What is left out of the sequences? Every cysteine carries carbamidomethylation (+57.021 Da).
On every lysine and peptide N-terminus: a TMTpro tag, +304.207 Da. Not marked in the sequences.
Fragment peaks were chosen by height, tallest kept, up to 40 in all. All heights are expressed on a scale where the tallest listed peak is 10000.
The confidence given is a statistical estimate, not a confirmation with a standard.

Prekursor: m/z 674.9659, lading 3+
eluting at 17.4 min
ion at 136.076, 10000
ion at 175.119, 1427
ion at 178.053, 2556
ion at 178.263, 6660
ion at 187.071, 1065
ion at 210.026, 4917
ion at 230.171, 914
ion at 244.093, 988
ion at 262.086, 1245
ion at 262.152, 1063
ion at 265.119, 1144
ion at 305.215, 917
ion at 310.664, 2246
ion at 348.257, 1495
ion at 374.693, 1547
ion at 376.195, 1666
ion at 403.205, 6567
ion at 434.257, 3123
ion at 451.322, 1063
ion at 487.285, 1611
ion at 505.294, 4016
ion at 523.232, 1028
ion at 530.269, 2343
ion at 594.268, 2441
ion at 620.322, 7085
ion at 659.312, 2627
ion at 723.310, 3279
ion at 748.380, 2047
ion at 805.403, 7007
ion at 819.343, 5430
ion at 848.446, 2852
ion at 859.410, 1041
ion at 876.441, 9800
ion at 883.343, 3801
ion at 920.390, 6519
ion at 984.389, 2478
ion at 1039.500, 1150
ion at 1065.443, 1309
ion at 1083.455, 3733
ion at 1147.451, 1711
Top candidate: EADQGAYTCEAM[Oxidation]NSR - confident
Formula: C74[13C]7H128N22[15N]2O32S2; Calculated monoisotopic mass: 2021.8743 Da; Matched intensity: 76%; Bonds covered: 14 of 14; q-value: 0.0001; Protein: Basement membrane-specific heparan sulfate proteoglycan core protein (Hspg2, Q05793); Location: 471-485; Species: Mus musculus; Observed mass: 2021.876 Da; Order not fixed by the main ion series: none
Marked peaks:
136.076 imm(Y)
876.441 b6
620.322 b3
805.403 b5
920.390 y8-CH4SO
819.343 y7-CH4SO
505.294 b2
883.343 y7
1083.455 y9-CH4SO
723.310 y6
434.257 b1
848.446 a6
659.312 y6-CH4SO
984.389 y8
594.268 y5
530.269 y5-CH4SO
748.380 b4
1147.451 y9
376.195 y3
487.285 b2-H2O
175.119 y1
262.086 int. TC
1039.500 b7
265.119 int. YT
187.071 int. AD
262.152 y2
859.410 b6-NH3
523.232 y4
244.093 int. DQ
305.215 whole tag

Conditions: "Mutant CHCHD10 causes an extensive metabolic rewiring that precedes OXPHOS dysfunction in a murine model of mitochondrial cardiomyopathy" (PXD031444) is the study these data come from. The biological source of the sample is Mus musculus. Sample details: material: heart. enzyme=trypsin. The mass spectrometer used was Orbitrap Fusion Lumos, with HCD as the fragmentation method.